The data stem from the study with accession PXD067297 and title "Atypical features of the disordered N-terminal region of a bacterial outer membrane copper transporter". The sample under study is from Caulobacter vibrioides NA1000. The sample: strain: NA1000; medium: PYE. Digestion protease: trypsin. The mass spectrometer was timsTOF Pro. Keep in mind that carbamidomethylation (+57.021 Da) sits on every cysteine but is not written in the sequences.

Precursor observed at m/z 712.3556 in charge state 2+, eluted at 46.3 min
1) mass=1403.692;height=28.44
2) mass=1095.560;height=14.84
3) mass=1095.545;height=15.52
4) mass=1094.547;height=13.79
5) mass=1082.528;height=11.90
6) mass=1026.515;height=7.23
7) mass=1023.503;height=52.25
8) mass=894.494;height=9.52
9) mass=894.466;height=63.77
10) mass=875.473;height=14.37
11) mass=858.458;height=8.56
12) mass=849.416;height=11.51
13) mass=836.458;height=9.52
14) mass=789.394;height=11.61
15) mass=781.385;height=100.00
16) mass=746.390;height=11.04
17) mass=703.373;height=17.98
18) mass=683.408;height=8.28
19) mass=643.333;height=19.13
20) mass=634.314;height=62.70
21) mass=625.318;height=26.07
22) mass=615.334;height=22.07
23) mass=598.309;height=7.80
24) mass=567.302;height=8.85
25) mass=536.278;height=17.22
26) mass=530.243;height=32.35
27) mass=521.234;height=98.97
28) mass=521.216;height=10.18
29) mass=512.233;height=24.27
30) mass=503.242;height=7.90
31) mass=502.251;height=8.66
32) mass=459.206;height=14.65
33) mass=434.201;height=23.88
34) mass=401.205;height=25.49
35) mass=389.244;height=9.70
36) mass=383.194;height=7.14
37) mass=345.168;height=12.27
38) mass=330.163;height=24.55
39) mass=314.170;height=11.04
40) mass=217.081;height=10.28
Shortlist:
  SELAELFLSSN[+0.9840]GR, probable, 85%
Modified residues: deamidation on N11
Molecular formula: C61H98N16O23
Precursor mass error: -1.7 ppm
Intensity explained: 72%
Cleavages seen: 8 of 12
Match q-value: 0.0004
Source protein: Conserved hypothetical membrane protein (CCNA_02260, A0A0H3C9Y9)
Location: 5-17
Observed mass: 1422.697 Da
Order taken from the database: S1-E2, S10-R13
Peak labels:
- 217.081: b2
- 314.170: int ELA
- 330.163: b3
- 383.194: b4-H2O
- 401.205: b4
- 434.201: y4
- 502.251: a5
- 512.233: b5-H2O
- 521.234: y5
- 530.243: b5
- 615.334: a6
- 625.318: b6-H2O
- 634.314: y6
- 643.333: b6
- 781.385: y7
- 894.466: y8
- 1023.503: y9
- 1094.547: y10
- 1095.545: y10 13C